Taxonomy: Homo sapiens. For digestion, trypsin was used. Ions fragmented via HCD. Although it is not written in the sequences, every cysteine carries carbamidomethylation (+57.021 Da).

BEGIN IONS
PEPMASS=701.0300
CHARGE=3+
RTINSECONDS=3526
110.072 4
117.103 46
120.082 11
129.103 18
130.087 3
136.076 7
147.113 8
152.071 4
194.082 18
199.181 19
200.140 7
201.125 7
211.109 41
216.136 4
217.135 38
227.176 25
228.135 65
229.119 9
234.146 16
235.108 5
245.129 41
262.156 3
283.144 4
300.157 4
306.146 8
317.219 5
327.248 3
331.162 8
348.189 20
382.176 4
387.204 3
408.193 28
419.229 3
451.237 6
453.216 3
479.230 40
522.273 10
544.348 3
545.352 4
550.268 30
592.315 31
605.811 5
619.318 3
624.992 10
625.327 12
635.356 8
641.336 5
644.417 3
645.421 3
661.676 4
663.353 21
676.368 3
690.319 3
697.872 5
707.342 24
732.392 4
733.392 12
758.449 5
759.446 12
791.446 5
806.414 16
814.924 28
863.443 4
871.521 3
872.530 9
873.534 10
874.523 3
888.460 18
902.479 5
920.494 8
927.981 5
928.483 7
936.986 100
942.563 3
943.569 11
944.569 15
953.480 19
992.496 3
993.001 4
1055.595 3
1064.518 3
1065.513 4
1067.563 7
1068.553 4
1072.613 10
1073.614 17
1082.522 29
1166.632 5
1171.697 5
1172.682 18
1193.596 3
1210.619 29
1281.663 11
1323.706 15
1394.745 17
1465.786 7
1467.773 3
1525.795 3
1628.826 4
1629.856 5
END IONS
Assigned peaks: 936.99 [y16++], 228.14 [b2+], 245.13 [internal PF], 211.11 [b2-NH3+], 479.23 [y4+], 217.14 [internal PF-CO], 592.32 [y5+], 550.27 [internal PFYAA], 1082.52 [y9+], 1210.62 [y10+], 408.19 [internal PFY], 814.92 [y14++], 707.34 [y6+], 663.35 [internal PFYAAL], 348.19 [y3+], 953.48 [y8+], 129.10 [y1-H2O+], 888.46 [y15++], 1394.75 [y12+], 806.41 [y7+], 234.15 [y2+], 1323.71 [y11+], 625.33 [y16+++ iso1], 733.39 [y13++], 120.08 [F immonium], 624.99 [y16+++], 229.12 [internal DL], 331.16 [y3-NH3+], 306.15 [internal YAA], 147.11 [y1+], 200.14 [a2+], 928.48 [y16-H2O++ iso1], 1465.79 [y13+], 201.13 [internal DL-CO], 136.08 [Y immonium], 605.81 [y10++], 235.11 [internal YA], 927.98 [y16-H2O++], 697.87 [y12++], 993.00 [y17-NH3++ iso1], 1065.51 [y9-H2O+ iso1], 382.18 [internal FYA], 216.14 [y2-H2O+], 1064.52 [y9-H2O+], 130.09 [y1-NH3+], 992.50 [y17-NH3++], 419.23 [internal YAAL], 1193.60 [y10-NH3+], 690.32 [y6-NH3+], 453.22 [internal FYAA]
Peptide matches:
1) VQPFYAALKEFVDLMNSK isolated at M+1 (likely, 75%)
2) VQ(+0.98)PFYAALKEFVDLMNSK (unlikely, 15%)
From protein: Gamma-butyrobetaine dioxygenase (BBOX1, O75936)
Organism: Homo sapiens
Measured neutral mass: 2100.068 Da (M+1 peak)